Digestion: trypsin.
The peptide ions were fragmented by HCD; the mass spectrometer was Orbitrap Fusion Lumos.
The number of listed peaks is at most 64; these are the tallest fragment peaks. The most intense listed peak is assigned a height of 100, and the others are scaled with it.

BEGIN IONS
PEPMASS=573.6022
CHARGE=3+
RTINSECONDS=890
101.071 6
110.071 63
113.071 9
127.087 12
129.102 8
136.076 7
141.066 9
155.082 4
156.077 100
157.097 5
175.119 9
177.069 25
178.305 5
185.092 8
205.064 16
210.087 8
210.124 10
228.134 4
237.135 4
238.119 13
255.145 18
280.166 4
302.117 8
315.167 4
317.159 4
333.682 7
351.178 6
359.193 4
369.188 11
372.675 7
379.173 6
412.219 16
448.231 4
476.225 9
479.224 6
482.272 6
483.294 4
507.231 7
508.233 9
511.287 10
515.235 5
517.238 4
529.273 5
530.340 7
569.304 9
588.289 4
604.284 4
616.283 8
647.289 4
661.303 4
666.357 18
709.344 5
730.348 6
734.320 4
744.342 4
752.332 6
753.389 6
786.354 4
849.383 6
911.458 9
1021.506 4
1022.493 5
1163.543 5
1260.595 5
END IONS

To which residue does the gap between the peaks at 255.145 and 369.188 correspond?
The distance between the peaks is 114.043, which fits the residue mass of asparagine (N), 114.043.

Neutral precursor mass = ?
1717.785 Da, calculated as (m/z − 1.00728) × 3.

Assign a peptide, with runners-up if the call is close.
  M[Oxidation]GPPSGHQGTSPSLNVH | 99%

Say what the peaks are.
imm(Q) 101.071 | imm(H) 110.071 | internal GP-CO 127.087 | b2-CH4SO 141.066 | internal GP 155.082 | y1 156.077 | internal PS-CO 157.097 | a2 177.069 | internal PS 185.092 | b2 205.064 | internal LN 228.134 | y2-H2O 237.135 | b3-CH4SO 238.119 | y2 255.145 | b3 302.117 | internal SLN 315.167 | y6(2+) 333.682 | y3-H2O 351.178 | y3 369.188 | internal PSGH 379.173 | internal PSLN 412.219 | internal PPSGH 476.225 | b6-CH4SO 479.224 | y4 482.272 | internal PSGHQ 507.231 | internal PSLNV 511.287 | y5 569.304 | internal PPSGHQ 604.284 | b7-CH4SO 616.283 | y6 666.357 | y14(2+) 709.344 | b8-CH4SO 744.342 | y7 753.389 | y9 911.458 | y10-H2O 1021.506 | y10-NH3 1022.493

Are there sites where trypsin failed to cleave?
It has none.

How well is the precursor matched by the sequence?
Calculated m/z 573.6020 implies an error of +0.3 ppm.